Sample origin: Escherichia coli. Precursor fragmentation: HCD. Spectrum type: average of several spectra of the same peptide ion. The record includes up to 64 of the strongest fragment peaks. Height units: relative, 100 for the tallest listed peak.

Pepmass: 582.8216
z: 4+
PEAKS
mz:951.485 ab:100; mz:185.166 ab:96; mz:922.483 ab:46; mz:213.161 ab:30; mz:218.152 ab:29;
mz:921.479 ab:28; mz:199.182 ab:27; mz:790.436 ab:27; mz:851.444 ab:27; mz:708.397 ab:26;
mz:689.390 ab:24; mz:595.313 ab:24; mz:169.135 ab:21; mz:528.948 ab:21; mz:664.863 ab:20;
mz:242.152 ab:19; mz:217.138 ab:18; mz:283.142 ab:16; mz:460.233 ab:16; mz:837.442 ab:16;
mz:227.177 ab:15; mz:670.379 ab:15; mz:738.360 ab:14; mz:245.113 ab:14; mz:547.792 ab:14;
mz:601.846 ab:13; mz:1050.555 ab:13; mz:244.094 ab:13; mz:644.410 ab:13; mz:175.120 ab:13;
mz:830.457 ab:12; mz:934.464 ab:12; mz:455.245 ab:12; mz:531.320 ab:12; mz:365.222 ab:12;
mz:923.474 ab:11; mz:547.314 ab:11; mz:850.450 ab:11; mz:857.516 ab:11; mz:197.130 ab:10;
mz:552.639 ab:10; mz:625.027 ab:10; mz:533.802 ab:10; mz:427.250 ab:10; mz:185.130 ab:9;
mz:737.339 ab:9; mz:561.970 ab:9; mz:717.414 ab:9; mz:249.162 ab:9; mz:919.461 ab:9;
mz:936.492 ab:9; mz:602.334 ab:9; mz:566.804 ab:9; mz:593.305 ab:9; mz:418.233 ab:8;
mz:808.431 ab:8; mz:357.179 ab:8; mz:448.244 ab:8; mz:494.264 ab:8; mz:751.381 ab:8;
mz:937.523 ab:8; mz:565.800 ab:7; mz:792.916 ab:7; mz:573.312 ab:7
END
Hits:
* F[Deamidated]GIHPVAGRLPGHMNVLLAEAK (0.90)
Modified residues: deamidation on F1
Elemental formula: C106H170N30O27S
Calculated mass: 2327.2572 Da
Cleavages seen: 8 of 21
Source protein: NAD(P) transhydrogenase subunit beta (pntB, P0AB67)
Residues: 342-363
Organism: Escherichia coli
Identified fragments: [(218.152, "y2"), (418.233, "y4"), (531.320, "y5"), (602.334, "b12^2"), (625.027, "y18^3"), (644.410, "y6"), (708.397, "y20^3"), (830.457, "y16-17^2"), (857.516, "y8")]